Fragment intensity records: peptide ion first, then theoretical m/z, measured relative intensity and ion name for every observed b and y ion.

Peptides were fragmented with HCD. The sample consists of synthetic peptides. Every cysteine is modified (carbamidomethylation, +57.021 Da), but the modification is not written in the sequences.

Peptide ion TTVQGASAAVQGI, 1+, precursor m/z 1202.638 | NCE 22
<peaks>
    886.463: 100 b10+
    787.394: 72 b9+
    1014.521: 57 b11+
    716.357: 29 b8+
    1071.543: 27 b12+
    901.474: 20 y10+
    645.357: 19 y7+
    773.415: 17 y9+
    558.288: 11 b6+
    317.182: 7 y3+
    1000.542: 6 y11+
    430.230: 5 b4+
    416.250: 4 y4+
    487.287: 3 y5+
</peaks>

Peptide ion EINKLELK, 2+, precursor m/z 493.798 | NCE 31
<peaks>
    744.461: 100 y6+
    260.197: 89 y2+
    147.113: 85 y1+
    502.324: 47 y4+
    727.398: 35 b6+
    598.356: 33 b5+
    630.419: 25 y5+
    389.239: 23 y3+
    372.734: 22 y6++
    243.134: 19 b2+
    243.140: 19 b4++
    429.276: 16 y7++
    840.483: 6 b7+
</peaks>

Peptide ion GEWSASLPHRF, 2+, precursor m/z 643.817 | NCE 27
<peaks>
    556.299: 100 y4+
    914.484: 56 y8+
    756.415: 53 y6+
    827.452: 37 y7+
    550.785: 30 y9++
    669.383: 20 y5+
    1100.564: 12 y9+
    373.151: 11 b3+
    322.187: 9 y2+
    561.278: 8 b10++
    460.183: 8 b4+
    166.086: 6 y1+
    457.746: 6 y8++
    187.071: 5 b2+
    618.252: 5 b6+
    459.246: 4 y3+
    731.336: 4 b7+
    531.220: 3 b5+
    965.448: 3 b9+
    414.230: 2 y7++
    615.307: 2 y10++
    378.711: 1 y6++
</peaks>

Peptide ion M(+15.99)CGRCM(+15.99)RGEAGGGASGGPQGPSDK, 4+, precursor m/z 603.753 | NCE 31
<peaks>
    742.286: 100 b14++
    364.682: 100 y7++
    842.824: 97 b17++
    706.768: 96 b13++
    503.246: 87 y5+
    728.357: 63 y7+
    393.193: 47 y8++
    842.400: 40 y9+
    785.802: 34 b15++
    785.379: 34 y8+
    446.225: 34 y4+
    814.313: 32 b16++
    929.432: 21 y10+
    421.704: 18 y9++
    631.305: 18 y6+
    678.257: 15 b12++
    147.113: 15 y1+
    471.514: 14 b13+++
    465.220: 11 y10++
    262.140: 9 y2+
</peaks>

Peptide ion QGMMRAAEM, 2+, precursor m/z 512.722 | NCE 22
<peaks>
    150.058: 100 y1+
    438.197: 45 b8++
    875.386: 32 b8+
    839.357: 31 y7+
    708.317: 28 y6+
    279.101: 27 y2+
    577.276: 25 y5+
    896.379: 19 y8+
    317.128: 13 b3+
    186.087: 11 b2+
    420.182: 6 y7++
    421.175: 5 y4+
    350.138: 5 y3+
</peaks>

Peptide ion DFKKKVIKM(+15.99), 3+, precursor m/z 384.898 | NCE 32
<peaks>
    166.053: 100 y1+
    294.148: 74 y2+
    407.232: 35 y3+
    445.796: 34 y7++
    519.331: 26 y8++
    506.301: 20 y4+
    634.396: 16 y5+
</peaks>

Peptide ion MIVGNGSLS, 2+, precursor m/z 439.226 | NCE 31
<peaks>
    245.132: 100 b2+
    633.320: 26 y7+
    534.252: 14 y6+
    363.187: 11 y4+
    344.200: 7 b3+
    746.404: 5 y8+
    219.134: 5 y2+
    106.050: 4 y1+
    401.222: 3 b4+
    572.286: 3 b6+
    306.166: 3 y3+
    477.230: 3 y5+
</peaks>

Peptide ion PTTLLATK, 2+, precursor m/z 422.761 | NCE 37
<peaks>
    248.160: 100 y2+
    147.113: 80 y1+
    432.282: 50 y4+
    413.239: 22 b4+
    597.361: 5 b6+
</peaks>

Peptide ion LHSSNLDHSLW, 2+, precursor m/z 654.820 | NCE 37
<peaks>
    251.150: 100 b2+
    767.368: 18 b7+
    205.097: 17 y1+
    452.717: 13 b8++
    338.182: 12 b3+
    539.257: 9 b5+
    1058.490: 8 y9+
    496.233: 7 b9++
    542.272: 6 y4+
    318.181: 6 y2+
</peaks>

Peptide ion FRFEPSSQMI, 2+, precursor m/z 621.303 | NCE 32
<peaks>
    979.463: 100 b8+
    580.288: 41 b4+
    132.102: 25 y1+
    263.142: 22 y2+
    1110.504: 19 b9+
    851.405: 18 b7+
    764.373: 17 b6+
    382.690: 16 b6++
    339.174: 11 b5++
</peaks>

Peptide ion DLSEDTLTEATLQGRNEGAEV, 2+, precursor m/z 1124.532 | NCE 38
<peaks>
    831.396: 100 y8+
    229.118: 90 b2+
    1072.538: 57 y10+
    1244.623: 54 y12+
    1173.586: 53 y11+
    959.454: 49 y9+
    661.268: 35 b6+
    445.193: 31 b4+
    316.150: 29 b3+
    774.374: 24 y7+
    1373.666: 22 y13+
    1474.713: 17 y14+
</peaks>

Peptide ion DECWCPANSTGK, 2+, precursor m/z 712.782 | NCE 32
<peaks>
    674.347: 100 y7+
    834.377: 52 y8+
    405.107: 45 b3+
    1020.457: 22 y9+
    245.077: 16 b2+
    506.257: 12 y5+
    392.214: 12 y4+
    204.134: 7 y2+
    305.182: 7 y3+
    577.294: 6 y6+
    1180.487: 6 y10+
    591.187: 4 b4+
    147.113: 4 y1+
    590.747: 3 y10++
    751.217: 2 b5+
    417.692: 1 y8++
    337.677: 1 y7++
</peaks>